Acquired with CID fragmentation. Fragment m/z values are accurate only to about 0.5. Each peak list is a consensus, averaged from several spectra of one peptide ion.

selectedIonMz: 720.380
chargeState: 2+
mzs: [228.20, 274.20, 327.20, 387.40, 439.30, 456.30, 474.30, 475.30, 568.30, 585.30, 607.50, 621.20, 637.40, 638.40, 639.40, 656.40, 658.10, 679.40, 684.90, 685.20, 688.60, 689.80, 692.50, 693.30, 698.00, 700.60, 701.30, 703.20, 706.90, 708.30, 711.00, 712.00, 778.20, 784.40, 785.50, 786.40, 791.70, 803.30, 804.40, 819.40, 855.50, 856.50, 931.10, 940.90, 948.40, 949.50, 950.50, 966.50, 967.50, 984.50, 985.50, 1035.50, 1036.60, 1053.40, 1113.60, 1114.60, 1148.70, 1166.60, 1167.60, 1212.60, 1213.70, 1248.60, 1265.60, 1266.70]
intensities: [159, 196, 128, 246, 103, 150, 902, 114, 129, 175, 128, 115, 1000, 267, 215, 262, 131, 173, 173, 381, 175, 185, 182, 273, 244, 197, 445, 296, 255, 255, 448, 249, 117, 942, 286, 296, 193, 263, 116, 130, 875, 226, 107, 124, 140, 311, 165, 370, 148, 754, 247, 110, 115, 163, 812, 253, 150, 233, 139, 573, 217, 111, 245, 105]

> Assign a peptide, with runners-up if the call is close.
LNVEEAFYSLVR (99%)

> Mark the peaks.
mz,ion
228.20,b2+
274.20,y2+
327.20,b3+
387.40,y3+
439.30,b4-NH3+
456.30,b4+
474.30,y4+
475.30,y4+ isotope
568.30,b5-NH3+
585.30,b5+
637.40,y5+
638.40,y5+ isotope
656.40,b6+
711.00,p-H2O++
784.40,y6+
785.50,y6+ isotope
786.40,b7-NH3+
803.30,b7+
804.40,b7+ isotope
855.50,y7+
856.50,y7+ isotope
948.40,b8-H2O+
949.50,b8-NH3+
950.50,b8-NH3+ isotope
966.50,b8+
984.50,y8+
985.50,y8+ isotope
1035.50,b9-H2O+
1053.40,b9+
1113.60,y9+
1114.60,y9+ isotope
1166.60,b10+
1167.60,b10+ isotope
1212.60,y10+
1213.70,y10+ isotope
1248.60,b11-NH3+
1265.60,b11+
1266.70,b11+ isotope

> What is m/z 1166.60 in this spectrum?
m/z 1166.60 = b10+; the first 10 residues (LNVEEAFYSL), charge 1+.